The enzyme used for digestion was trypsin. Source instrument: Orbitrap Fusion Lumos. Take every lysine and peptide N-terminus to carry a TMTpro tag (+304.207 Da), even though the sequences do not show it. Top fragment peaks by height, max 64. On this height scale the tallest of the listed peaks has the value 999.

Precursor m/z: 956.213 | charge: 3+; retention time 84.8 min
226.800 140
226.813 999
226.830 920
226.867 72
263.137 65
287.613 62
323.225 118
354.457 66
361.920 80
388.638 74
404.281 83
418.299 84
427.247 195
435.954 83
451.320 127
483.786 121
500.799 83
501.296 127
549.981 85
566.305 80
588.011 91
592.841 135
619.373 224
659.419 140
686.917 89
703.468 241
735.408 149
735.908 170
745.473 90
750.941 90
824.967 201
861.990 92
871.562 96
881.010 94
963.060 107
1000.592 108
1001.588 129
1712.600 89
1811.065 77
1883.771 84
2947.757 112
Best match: TNVPHIFAIGDIVGQPMLAHK - 0.90
Modifications: only the fixed ones
Theoretical neutral mass: 2865.6184 Da
Bond coverage: 8 of 20
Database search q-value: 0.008
Neutral mass: 2865.617 Da
Order not fixed by the main ion series: T1-V3, P4-H5, F7-A8, I9-D11, I12-Q15, P16-L18, A19-H20
Labelled peaks:
451.32: y1+
659.42: y3+
1000.59: y6+
500.80: y6++
619.37: b3+
427.25: b5++
483.79: b6++
592.84: b8++
735.41: b11++
566.31: int PHIFA
735.91: b11++ iso1
1001.59: y6+ iso1